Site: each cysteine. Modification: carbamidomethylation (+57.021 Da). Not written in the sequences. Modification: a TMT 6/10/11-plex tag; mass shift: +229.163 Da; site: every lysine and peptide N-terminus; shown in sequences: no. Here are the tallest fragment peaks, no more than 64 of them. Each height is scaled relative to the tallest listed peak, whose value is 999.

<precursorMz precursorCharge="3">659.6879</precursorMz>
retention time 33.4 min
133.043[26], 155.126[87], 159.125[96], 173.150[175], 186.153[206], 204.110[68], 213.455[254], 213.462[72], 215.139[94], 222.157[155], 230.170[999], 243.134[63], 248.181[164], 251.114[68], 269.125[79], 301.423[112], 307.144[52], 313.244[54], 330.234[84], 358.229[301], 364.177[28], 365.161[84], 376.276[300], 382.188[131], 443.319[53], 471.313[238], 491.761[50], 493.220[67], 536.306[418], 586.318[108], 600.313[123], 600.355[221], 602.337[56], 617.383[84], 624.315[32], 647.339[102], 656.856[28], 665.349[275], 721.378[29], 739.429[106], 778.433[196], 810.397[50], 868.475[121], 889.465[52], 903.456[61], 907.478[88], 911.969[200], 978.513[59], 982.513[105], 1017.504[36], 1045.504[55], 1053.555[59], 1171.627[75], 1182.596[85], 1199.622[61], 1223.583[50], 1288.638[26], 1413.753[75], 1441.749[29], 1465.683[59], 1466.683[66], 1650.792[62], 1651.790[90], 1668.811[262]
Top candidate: QLERENAELECK [0.99]
Modified residues: only the fixed ones | Formula: C77[13C]8H143N21[15N]2O28S | Calculated mass: 1976.0403 Da | Mass error: +0.8 ppm | Backbone bonds with an ion: 9 of 11 | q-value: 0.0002 | Source protein: Keratin, type I cuticular Ha3-II (Krt33b, Q61897) | Position in protein: 76-87 | Taxon: Mus musculus | Neutral mass: 1976.042 Da | Residues the ladder does not order: R4-N6
What each peak is:
| m/z | ion |
|---|---|
| 133.043 | Imm-C(cam) |
| 215.139 | internal LE-CO |
| 230.170 | tag ion |
| 243.134 | internal LE |
| 330.234 | a1 |
| 358.229 | b1 |
| 376.276 | y1 |
| 443.319 | a2 |
| 471.313 | b2 |
| 491.761 | b6-NH3^2 |
| 536.306 | y2 |
| 600.313 | b8^2 |
| 600.355 | b3 |
| 647.339 | y3-H2O |
| 656.856 | b9^2 |
| 665.349 | y3 |
| 721.378 | b10^2 |
| 739.429 | b4-NH3 |
| 778.433 | y4 |
| 868.475 | b5-NH3 |
| 889.465 | y5-H2O |
| 907.478 | y5 |
| 978.513 | y6 |
| 982.513 | b6-NH3 |
| 1053.555 | b7-NH3 |
| 1171.627 | a8 |
| 1182.596 | b8-NH3 |
| 1199.622 | b8 |
| 1413.753 | a10 |
| 1441.749 | b10 |

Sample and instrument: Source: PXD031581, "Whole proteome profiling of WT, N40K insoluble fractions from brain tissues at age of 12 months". Organism of origin: Mus musculus. Recorded for this sample: run type: fraction series; material: hippocampus; time: 12 months of age; extract: RIPA-insoluble fraction (8 M urea, 2% SDS); tmt mix: wild type and N40K transgenic; fraction: 25. Digestion was done with trypsin. Precursors were fragmented using HCD; instrument: Q Exactive HF.